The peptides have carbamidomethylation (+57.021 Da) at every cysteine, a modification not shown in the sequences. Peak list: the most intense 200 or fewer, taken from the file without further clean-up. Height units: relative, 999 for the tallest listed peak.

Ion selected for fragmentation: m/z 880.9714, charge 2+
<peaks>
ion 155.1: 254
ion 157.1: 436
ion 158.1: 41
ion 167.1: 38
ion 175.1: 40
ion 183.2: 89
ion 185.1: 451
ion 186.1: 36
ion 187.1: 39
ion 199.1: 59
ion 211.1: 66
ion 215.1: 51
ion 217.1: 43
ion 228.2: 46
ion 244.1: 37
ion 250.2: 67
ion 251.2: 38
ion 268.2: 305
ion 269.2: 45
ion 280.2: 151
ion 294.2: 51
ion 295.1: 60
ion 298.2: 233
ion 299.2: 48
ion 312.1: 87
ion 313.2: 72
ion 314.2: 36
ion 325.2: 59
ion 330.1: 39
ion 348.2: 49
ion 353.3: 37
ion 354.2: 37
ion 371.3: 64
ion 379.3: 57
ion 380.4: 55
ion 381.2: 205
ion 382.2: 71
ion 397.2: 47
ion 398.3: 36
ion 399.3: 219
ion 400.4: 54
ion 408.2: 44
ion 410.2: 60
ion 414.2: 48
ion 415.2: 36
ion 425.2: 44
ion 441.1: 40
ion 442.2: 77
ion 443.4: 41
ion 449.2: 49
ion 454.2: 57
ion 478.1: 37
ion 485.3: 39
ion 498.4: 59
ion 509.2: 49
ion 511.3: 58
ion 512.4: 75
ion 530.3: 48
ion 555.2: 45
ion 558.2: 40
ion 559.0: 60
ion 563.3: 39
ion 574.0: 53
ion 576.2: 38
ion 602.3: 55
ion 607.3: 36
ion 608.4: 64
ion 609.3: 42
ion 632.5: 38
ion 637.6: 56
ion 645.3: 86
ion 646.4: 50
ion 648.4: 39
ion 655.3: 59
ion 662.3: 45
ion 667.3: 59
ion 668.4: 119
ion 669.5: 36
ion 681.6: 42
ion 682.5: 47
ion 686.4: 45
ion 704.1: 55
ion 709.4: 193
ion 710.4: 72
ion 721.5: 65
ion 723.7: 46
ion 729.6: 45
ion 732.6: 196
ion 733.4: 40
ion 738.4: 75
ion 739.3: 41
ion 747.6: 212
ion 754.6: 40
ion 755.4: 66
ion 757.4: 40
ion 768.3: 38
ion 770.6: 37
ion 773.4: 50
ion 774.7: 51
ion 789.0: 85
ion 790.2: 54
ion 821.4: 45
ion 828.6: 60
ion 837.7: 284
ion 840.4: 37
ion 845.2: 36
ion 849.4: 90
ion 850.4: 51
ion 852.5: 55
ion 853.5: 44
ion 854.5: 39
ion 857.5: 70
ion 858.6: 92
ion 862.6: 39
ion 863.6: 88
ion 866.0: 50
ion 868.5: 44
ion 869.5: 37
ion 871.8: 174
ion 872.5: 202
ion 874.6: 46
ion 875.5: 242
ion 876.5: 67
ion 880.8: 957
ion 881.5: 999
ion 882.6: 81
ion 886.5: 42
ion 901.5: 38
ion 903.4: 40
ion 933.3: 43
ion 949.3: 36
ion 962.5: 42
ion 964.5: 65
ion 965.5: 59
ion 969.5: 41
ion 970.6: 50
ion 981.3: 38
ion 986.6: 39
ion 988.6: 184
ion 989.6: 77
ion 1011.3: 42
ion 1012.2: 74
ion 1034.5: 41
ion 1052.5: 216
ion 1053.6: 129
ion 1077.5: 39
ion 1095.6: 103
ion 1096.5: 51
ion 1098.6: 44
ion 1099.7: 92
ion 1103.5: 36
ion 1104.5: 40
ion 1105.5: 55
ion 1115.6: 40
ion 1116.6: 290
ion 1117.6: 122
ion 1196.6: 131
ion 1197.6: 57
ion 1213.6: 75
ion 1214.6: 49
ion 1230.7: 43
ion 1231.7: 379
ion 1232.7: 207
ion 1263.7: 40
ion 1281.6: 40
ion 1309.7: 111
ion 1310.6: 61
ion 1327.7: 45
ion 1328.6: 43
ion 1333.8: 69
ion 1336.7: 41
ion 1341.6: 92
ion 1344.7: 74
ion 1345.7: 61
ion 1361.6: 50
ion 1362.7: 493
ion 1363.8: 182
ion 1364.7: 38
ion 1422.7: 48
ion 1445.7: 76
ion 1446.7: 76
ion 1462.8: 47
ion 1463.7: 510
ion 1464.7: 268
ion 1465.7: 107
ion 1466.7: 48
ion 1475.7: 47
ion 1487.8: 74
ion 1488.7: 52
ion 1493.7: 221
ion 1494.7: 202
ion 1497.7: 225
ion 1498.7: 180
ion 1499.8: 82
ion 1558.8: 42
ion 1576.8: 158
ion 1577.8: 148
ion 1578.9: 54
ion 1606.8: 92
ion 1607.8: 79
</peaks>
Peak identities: 155.1: y1 +K[Label:13C(6)15N(2)]; 268.2: y2 +L; 397.2: y3 +E; 498.4: y4 +T; 709.4: y6 +PN; 875.5: y7 +R[Label:13C(6)15N(4)]; 988.6: y8 +I; 1116.6: y9 +Q; 559.0: y9^2; 1231.7: y10 +D; 1362.7: y11 +M; 1463.7: y12 +T; 732.6: y12^2; 1576.8: y13 +L; 789.0: y13^2; 837.7: y14^2 +P; 185.1: b2 +SP; 298.2: b3 +L; 399.3: b4 +T; 530.3: b5 +M; 645.3: b6 +D; 773.4: b7 +Q; 886.5: b8 +I; 1052.5: b9 +R[Label:13C(6)15N(4)]; 1263.7: b11 +PN; 1364.7: b12 +T; 1493.7: b13 +E; 747.6: b13^2; 1606.8: b14 +L; 250.2: y2-H2O; 379.3: y3-H2O; 970.6: y8-H2O; 1099.7: y9-NH3; 1344.7: y11-H2O; 1445.7: y12-H2O; 1558.8: y13-H2O; 167.1: b2-H2O; 280.2: b3-H2O; 381.2: b4-H2O; 755.4: b7-H2O; 1034.5: b9-H2O; 1475.7: b13-H2O; 157.1: a2; 371.3: a4; 871.8: p-H2O^2; 382.2: b4-H2O+i; 400.4: b4+i; 710.4: y6+i; 876.5: y7+i; 989.6: y8+i; 1053.6: b9+i; 1117.6: y9+i; 1232.7: y10+i; 1363.8: y11+i; 1464.7: y12+i; 1494.7: b13+i; 1577.8: y13+i; 1607.8: b14+i
Best candidate: SPLTMDQIR[Label:13C(6)15N(4)]PNTELK[Label:13C(6)15N(2)] (prob. 99%)
Modifications: a heavy SILAC label on R9 and a heavy SILAC label on K15
Calculated mass: 1759.9257 Da
Precursor mass error: +1.4 ppm
Intensity explained: 48%
Cleavages seen: 13 of 14
Protein's organism: Homo sapiens

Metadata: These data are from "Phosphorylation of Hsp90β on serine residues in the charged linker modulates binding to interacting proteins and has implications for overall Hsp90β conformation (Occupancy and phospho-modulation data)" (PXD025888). The biological material was derived from Homo sapiens. The mass spectrometer used for acquisition was Orbitrap Fusion. Fragments were measured at unit resolution, so match them within 0.5 m/z.